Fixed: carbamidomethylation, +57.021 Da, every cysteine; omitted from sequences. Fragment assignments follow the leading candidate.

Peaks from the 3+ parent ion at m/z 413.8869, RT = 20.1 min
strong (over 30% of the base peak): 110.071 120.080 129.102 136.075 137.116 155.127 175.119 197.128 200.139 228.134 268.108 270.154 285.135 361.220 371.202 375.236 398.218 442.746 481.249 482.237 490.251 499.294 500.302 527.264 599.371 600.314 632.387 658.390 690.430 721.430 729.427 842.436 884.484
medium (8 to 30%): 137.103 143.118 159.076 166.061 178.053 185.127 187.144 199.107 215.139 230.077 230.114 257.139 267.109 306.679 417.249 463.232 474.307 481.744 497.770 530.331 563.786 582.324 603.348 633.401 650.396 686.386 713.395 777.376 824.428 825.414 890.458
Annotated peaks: H immonium = 110.07 | F immonium = 120.08 | y_1-H2O = 137.12 | y_1 = 155.13 | y_2 = 270.15 | y_3 = 371.20 | b_3 = 398.22 | y_4-H2O = 481.25 | y_8-NH3++ = 481.74 | y_4-NH3 = 482.24 | y_8++ = 490.25 | b_4 = 527.26 | y_9++ = 563.79 | y_5 = 600.31 | y_6 = 713.40 | y_7-H2O = 824.43 | y_7-NH3 = 825.41 | y_7 = 842.44
Sequence: IFHELTQTDK[Label:13C(6)15N(2)] (99%)
Mods: a heavy SILAC label on K10; Formula: C49[13C]6H86N12[15N]2O18; Theoretical neutral mass: 1238.6387 Da; Precursor mass error: +0.2 ppm; Bond coverage: 8 of 9; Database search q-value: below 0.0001; Source protein: C-1-tetrahydrofolate synthase, cytoplasmic (MTHFD1, P11586); Position in protein: 464-473; Measured neutral mass: 1238.639 Da; Residues whose order the peaks leave open: T6-Q7

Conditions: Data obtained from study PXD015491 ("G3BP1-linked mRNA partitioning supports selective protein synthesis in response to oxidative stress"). The analysed material came from Homo sapiens. Experimental condition: strain: PC-3; material: cells; extract: streptavidin pull-down of APEX-biotinylated proteins; silac mix: light empty-vector APEX control and heavy APEX-G3BP1. The protease used was trypsin. Fragmentation by HCD; spectra measured on Orbitrap Fusion Lumos.